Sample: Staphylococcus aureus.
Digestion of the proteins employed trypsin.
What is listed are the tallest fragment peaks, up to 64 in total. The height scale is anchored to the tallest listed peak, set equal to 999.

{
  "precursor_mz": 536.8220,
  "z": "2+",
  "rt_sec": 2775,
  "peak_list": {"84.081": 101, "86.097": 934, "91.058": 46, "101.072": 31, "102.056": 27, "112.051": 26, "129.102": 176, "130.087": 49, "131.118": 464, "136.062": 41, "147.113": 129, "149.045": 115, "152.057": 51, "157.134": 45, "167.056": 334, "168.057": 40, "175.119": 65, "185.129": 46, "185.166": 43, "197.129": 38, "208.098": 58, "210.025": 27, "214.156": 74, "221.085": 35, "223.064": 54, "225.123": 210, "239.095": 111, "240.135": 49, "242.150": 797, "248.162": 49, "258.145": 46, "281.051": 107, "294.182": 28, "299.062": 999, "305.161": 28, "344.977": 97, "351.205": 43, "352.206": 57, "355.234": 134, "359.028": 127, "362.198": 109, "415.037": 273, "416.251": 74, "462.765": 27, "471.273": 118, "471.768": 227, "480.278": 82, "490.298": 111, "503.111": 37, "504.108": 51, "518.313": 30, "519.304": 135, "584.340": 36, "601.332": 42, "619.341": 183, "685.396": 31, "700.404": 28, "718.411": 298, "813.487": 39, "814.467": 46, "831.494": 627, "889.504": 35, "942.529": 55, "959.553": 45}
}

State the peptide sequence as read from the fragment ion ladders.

A precursor at m/z 536.8220 with charge 2+ means a neutral mass of 1071.629 Da.

y series | from C-terminus | start H2O + H+ (19.018):
y1 147.113: +128.095 = K
y2 248.162: +101.049 = T
y4 490.298: +242.136 = a gap that could be E + L/I, or K + N
y5 619.341: +129.043 = E
y6 718.411: +99.070 = V
y7 831.494: +113.083 = L/I
y8 959.553: +128.059 = Q
Difference between MH+ and the last y ion: 113.08 = L/I

b series read N-terminus first; origin at a proton (1.007):
b2 242.150: +241.143 = a gap that could be L/I + Q
b3 355.234: +113.084 = L/I

Putting the steps together: LQLVE[242.136]TK. This is not a full sequence. Read L as L or I.

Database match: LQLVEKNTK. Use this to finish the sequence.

- KN: calculated 242.138, observed 242.136
Total: 1071.629 Da calculated, 1071.629 Da from the precursor.

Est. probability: 0.99
Assignments: 86.097 (imm L/I), 242.150 (b2), 831.494 (y7), 718.411 (y6), 471.768 (y8-NH3++), 225.123 (b2-NH3), 619.341 (y5), 129.102 (y1-H2O), 355.234 (b3), 147.113 (y1), 471.273 (y8-H2O++), 490.298 (y4), 84.081 (imm K-NH3), 480.278 (y8++), 416.251 (y7++), 214.156 (a2), 942.529 (y8-NH3), 240.135 (internal-EK-H2O), 248.162 (y2), 130.087 (y1-NH3), 258.145 (internal-EK), 814.467 (y7-NH3), 959.553 (y8), 601.332 (y5-H2O), 813.487 (y7-H2O), 101.072 (imm Q), 700.404 (y6-H2O), 102.056 (imm E)